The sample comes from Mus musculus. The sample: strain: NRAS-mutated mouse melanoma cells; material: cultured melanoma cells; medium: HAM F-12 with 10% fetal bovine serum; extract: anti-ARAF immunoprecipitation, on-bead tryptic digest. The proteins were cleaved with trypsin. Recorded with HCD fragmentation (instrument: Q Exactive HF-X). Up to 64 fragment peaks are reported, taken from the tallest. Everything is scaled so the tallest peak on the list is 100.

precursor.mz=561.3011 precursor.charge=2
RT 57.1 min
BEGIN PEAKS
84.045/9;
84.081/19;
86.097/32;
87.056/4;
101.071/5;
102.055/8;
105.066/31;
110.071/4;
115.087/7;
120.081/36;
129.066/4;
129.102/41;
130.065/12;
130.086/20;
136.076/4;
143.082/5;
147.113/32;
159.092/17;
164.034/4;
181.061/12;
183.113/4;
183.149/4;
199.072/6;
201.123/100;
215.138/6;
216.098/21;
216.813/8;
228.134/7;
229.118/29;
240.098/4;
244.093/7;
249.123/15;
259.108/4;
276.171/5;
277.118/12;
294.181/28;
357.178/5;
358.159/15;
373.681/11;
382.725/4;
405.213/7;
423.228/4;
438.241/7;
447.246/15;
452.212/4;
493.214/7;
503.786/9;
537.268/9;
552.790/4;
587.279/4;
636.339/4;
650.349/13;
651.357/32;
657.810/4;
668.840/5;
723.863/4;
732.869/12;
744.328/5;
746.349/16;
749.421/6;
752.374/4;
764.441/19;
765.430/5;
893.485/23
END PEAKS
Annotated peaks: 84.045 [Imm-E-H2O]; 84.081 [Imm-K-NH3]; 86.097 [Imm-L/I]; 102.055 [Imm-E]; 120.081 [Imm-F]; 129.102 [y1-H2O]; 130.086 [y1-NH3]; 147.113 [y1]; 201.123 [a2]; 229.118 [b2]; 276.171 [y2-H2O]; 294.181 [y2]; 358.159 [b3]; 382.725 [y7++]; 447.246 [y8++]; 503.786 [y9++]; 552.790 [precursor-NH3++]; 651.357 [y6]; 764.441 [y7]; 893.485 [y8]
Hits:
  DIEIGRGSFK (confident, 99%)
Theoretical neutral mass: 1120.5877 Da
Precursor mass error: -0.0 ppm
Matched intensity: 58%
Backbone bonds with an ion: 6 of 9
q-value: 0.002
Observed mass: 1120.588 Da
Residues the ladder does not order: G5-S8